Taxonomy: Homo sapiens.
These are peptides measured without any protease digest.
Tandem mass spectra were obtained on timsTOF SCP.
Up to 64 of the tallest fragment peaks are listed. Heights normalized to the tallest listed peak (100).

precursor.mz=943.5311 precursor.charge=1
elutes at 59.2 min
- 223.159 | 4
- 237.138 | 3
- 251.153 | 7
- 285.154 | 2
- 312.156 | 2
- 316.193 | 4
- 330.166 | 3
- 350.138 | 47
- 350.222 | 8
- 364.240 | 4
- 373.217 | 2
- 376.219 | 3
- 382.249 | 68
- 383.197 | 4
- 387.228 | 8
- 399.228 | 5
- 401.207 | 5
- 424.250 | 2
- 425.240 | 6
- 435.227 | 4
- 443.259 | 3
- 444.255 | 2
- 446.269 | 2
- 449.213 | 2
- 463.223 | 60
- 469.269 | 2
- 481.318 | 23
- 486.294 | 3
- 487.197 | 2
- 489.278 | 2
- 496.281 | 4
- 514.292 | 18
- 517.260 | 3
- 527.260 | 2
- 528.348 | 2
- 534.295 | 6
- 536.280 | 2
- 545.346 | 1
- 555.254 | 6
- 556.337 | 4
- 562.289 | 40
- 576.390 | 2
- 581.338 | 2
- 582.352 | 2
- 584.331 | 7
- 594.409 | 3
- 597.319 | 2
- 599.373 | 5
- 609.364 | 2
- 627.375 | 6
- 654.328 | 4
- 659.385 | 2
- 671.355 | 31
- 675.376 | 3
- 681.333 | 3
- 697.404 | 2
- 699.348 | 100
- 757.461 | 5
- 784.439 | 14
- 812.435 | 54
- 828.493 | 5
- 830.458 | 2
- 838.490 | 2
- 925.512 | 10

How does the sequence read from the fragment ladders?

The neutral mass calculated from the precursor m/z 943.5311 and charge 1+ is 942.524 Da.

y series | from C-terminus | start H2O + H+ (19.018):
y ion 382.249: +363.231 = an unresolved gap
y ion 481.318: +99.069 = V
y ion 594.409: +113.091 = L/I
y ion 757.461: +163.052 = Y
y ion 828.493: +71.032 = A
Delta mass, final y ion to intact peptide (MH+): 115.04 = D

b ladder, read from the N-terminal end, beginning with a proton (1.007):
b ion 350.138: +349.131 = a gap that may be W + Y (this step gives no order)
b ion 463.223: +113.085 = L/I
b ion 562.289: +99.066 = V
b ion 699.348: +137.059 = H
b ion 812.435: +113.087 = L/I
The whole peptide (MH+ - H2O) lies 113.09 above the last b ion, matching L/I

The match is DAYLVHLI (calculated mass 942.517 Da). Telling L from I takes more than these masses.

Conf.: 99%
Peak annotations: int. HL-CO = 223.159, int. VH = 237.138, int. HL = 251.153, b3 = 350.138, int. LVH = 350.222, y3-H2O = 364.240, y3 = 382.249, a4 = 435.227, b4 = 463.223, y4 = 481.318, a5 = 534.295, b5 = 562.289, y5 = 594.409, a6 = 671.355, b6-H2O = 681.333, b6 = 699.348, y6 = 757.461, a7 = 784.439, b7 = 812.435, y7 = 828.493, prec-H2O = 925.512